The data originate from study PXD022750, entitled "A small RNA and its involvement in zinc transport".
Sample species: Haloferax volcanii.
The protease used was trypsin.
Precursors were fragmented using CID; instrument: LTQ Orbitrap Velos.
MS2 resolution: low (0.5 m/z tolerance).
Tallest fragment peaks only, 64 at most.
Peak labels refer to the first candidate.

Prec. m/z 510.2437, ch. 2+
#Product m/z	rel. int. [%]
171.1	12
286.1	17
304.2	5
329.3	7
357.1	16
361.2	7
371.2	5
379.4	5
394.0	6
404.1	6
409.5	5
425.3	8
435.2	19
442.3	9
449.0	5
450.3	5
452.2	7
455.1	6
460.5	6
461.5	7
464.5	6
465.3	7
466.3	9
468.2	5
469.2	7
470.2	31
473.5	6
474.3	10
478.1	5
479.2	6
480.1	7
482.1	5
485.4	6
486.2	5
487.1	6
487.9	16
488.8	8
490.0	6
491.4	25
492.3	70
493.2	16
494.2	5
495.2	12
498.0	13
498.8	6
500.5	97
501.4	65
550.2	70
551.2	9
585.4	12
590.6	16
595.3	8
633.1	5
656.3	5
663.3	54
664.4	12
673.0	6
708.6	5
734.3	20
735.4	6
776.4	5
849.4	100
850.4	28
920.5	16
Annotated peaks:
304.2 → y2
435.2 → y3
550.2 → y4
663.3 → y5
734.3 → y6
849.4 → y7
425.3 → y7^2+
920.5 → y8
171.1 → b2
286.1 → b3
357.1 → b4
470.2 → b5
585.4 → b6
452.2 → b5-18
442.3 → a5
551.2 → y4 isotope
664.4 → y5 isotope
735.4 → y6 isotope
850.4 → y7 isotope
Candidate sequences:
1. VADALDMER - almost certain
Modified residues: none | Formula: C41H70N12O16S | Share of listed intensity explained: 45% | Backbone bonds with an ion: 7 of 8 | Observed mass: 1018.473 Da